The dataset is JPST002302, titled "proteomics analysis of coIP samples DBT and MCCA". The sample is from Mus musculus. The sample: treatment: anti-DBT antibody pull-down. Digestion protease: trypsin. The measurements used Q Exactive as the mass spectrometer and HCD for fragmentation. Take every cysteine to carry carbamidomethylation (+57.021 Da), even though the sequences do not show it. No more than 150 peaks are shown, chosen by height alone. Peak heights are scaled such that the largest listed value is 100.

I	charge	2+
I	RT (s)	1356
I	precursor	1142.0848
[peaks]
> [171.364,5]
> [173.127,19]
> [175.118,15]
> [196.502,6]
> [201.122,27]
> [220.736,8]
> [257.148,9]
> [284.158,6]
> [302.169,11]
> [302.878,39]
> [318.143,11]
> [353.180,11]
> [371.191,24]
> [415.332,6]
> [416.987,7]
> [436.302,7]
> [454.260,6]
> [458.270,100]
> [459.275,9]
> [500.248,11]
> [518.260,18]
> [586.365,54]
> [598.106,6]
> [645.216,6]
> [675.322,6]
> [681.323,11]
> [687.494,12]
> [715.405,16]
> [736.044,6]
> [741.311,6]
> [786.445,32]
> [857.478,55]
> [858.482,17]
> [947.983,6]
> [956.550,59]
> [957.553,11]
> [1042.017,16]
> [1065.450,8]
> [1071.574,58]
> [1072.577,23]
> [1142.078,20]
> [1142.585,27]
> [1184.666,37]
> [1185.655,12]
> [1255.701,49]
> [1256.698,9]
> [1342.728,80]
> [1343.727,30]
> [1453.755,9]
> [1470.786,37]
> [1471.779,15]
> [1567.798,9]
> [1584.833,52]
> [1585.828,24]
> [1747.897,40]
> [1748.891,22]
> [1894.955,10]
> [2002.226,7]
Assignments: 175.118 (y1), 458.270 (y4), 586.365 (y5), 715.405 (y6), 786.445 (y7), 857.478 (y8), 956.550 (y9), 1071.574 (y10), 1184.666 (y11), 1255.701 (y12), 1342.728 (y13), 1470.786 (y14), 1584.833 (y15), 1747.897 (y16), 1894.955 (y17), 947.983 (y17^2), 1042.017 (y19^2), 201.122 (b2), 302.169 (b3), 1453.755 (y14-NH3), 1567.798 (y15-NH3), 284.158 (b3-H2O), 371.191 (b4-H2O), 518.260 (b5-H2O), 681.323 (b6-H2O), 173.127 (a2), 1142.078 (parent^2), 459.275 (y4+i), 858.482 (y8+i), 957.553 (y9+i), 1072.577 (y10+i), 1142.585 (parent^2+i), 1256.698 (y12+i), 1343.727 (y13+i), 1471.779 (y14+i), 1585.828 (y15+i), 1748.891 (y16+i)
Candidate sequences: {"TVTSFYNQSAIDVAAEKPSVR": 0.99}
PTMs: none | Theoretical neutral mass: 2282.1543 Da | Mass error: +0.3 ppm | Explained intensity: 84% | Backbone bonds with an ion: 17 of 20 | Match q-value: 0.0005 | From protein: Branched-chain alpha-ketoacid dehydrogenase kinase (Bckdk, O55028) | Protein positions: 49-69 | Measured neutral mass: 2282.155 Da | Order not shown by the fragments: T1-V2, P18-V20